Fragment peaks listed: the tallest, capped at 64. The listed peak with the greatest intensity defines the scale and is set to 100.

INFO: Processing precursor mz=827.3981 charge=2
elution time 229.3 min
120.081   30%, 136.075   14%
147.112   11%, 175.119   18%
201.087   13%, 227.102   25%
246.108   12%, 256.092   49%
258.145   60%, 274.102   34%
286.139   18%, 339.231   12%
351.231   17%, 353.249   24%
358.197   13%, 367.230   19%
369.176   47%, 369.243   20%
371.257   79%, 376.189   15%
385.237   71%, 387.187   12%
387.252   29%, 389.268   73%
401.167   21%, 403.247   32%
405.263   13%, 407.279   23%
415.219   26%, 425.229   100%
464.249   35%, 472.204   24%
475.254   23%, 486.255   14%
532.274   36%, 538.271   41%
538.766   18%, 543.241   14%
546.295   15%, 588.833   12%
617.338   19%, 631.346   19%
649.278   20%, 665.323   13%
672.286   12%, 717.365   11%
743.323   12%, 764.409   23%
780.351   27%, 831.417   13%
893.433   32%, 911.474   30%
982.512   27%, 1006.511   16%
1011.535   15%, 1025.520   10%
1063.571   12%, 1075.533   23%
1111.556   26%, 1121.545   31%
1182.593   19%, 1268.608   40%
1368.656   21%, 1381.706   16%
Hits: {"(+57.02)-DIDAAEAFFAGLSGGR": "65%", "D(+57.02)IDAAEAFFAGLSGGR": "5%"}
Measured neutral mass: 1652.782 Da
Matched peaks (first sequence): 120.081 = immonium F; 175.119 = y1; 258.145 = a2; 286.139 = b2; 376.189 = y4; 401.167 = b3; 472.204 = b4; 543.241 = b5; 546.295 = y6; 617.338 = y7; 672.286 = b6; 743.323 = b7; 764.409 = y8; 911.474 = y9; 982.512 = y10; 1111.556 = y11; 1182.593 = y12; 1368.656 = y14

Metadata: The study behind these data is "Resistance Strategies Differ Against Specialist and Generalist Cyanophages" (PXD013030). Sample conditions: organism: Synechococcus; treatment: uninfected. The proteins had been digested by trypsin. The fragmentation method was HCD, and the measurements were made on Q Exactive.